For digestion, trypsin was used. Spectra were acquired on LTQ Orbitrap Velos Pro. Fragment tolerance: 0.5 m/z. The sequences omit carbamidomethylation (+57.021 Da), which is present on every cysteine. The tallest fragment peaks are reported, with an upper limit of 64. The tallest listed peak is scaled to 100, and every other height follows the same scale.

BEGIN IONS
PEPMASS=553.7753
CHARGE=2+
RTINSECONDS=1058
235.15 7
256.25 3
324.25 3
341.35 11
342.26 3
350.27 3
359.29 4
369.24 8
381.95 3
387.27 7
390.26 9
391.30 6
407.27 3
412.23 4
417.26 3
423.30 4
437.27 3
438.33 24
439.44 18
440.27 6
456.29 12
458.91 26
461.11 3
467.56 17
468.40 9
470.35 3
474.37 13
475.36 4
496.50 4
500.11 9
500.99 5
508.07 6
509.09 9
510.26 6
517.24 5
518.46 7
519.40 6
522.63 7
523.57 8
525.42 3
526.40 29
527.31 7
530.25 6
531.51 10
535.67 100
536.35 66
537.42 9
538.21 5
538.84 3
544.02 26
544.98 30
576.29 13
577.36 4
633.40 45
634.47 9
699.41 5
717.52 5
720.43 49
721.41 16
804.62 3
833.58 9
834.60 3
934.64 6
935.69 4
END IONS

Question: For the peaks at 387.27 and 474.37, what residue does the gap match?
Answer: The difference is 87.10, which corresponds to serine (S), residue mass 87.03.

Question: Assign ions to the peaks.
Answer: b3-H2O = 256.25, a4 = 359.29, b4-H2O = 369.24, b4 = 387.27, y3 = 390.26, y8++ = 417.26, b5-H2O = 456.29, y9-H2O++ = 458.91, b5 = 474.37, b5 isotope = 475.36, b6 = 531.51, prec-H2O++ = 544.98, y5 = 576.29, y5 isotope = 577.36, y6 = 633.40, y6 isotope = 634.47, b8-H2O = 699.41, b8 = 717.52, y7 = 720.43, y7 isotope = 721.41, y8 = 833.58, y8 isotope = 834.60, y9 = 934.64, y9 isotope = 935.69

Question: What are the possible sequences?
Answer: ATTLSGGESQR
Confidence in the match: very strong

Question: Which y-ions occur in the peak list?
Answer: y3, y5, y6, y7, y8 and y9.

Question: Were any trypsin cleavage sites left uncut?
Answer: None were missed.

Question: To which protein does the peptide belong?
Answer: UvrABC system protein A (uvrA, A0AAE2EHZ1, Mycoplasma mycoides), residues 490 to 500.

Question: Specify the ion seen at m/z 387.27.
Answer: Identity of m/z 387.27: b4 - the first 4 residues (ATTL), charge 1+.